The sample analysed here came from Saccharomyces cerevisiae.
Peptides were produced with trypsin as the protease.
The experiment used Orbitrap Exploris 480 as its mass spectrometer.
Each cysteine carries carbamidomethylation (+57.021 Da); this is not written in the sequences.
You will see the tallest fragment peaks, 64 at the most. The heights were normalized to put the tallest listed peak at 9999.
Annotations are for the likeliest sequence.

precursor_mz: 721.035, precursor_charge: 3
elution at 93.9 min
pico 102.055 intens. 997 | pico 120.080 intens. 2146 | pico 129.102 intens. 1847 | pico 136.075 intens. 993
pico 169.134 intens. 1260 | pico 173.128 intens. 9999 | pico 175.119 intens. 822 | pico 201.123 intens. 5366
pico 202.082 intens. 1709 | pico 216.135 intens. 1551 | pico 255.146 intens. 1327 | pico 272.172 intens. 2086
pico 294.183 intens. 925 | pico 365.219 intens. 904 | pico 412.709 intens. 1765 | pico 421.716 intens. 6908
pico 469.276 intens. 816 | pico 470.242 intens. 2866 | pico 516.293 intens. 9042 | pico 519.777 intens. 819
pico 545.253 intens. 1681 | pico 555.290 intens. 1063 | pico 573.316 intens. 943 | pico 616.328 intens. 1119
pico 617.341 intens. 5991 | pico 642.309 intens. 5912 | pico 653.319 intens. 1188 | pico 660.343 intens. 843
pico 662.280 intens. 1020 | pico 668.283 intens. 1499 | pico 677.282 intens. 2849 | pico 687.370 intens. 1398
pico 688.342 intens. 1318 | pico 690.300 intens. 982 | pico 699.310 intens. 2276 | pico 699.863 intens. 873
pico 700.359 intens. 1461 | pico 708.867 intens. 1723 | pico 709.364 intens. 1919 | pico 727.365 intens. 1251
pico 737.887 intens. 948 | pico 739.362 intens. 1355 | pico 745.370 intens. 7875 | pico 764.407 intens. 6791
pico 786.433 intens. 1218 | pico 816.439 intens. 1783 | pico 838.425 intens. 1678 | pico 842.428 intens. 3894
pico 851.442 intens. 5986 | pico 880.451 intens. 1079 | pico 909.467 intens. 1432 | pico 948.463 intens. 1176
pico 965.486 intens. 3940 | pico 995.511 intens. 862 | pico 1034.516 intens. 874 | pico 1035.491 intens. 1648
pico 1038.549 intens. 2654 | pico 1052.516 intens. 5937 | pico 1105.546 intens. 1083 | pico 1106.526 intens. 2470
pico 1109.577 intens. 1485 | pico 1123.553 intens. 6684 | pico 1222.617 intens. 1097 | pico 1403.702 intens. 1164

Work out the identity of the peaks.
175.119 y1 +R
272.172 y2 +P
516.293 y4 +PF
617.341 y5 +T
764.407 y6 +F
851.442 y7 +S
965.486 y8 +N
1052.516 y9 +S
1123.553 y10 +A
1222.617 y11 +V
660.343 y12++ +P
708.867 y13++ +P
201.123 b2 +TV
616.328 b6
745.370 b7 +E
842.428 b8 +P
421.716 b8++
470.242 b9++ +P
1038.549 b10 +V
519.777 b10++
1109.577 b11 +A
555.290 b11++
255.146 y2-NH3
948.463 y8-NH3
1035.491 y9-NH3
1105.546 y10-H2O
1106.526 y10-NH3
699.863 y13-H2O++
700.359 y13-NH3++
469.276 b5-H2O
727.365 b7-H2O
412.709 b8-H2O++
173.128 a2
202.082 internal-SN
216.135 internal-SK
294.183 internal-PPV
365.219 internal-PPVA
102.055 Imm-E
120.080 Imm-F
709.364 y13++ isotope

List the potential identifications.
  TVSKAQ[+0.9840]EPPVASNSFTPFPR [secure, 99%]

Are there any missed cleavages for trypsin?
1, on the C-terminal side of K4.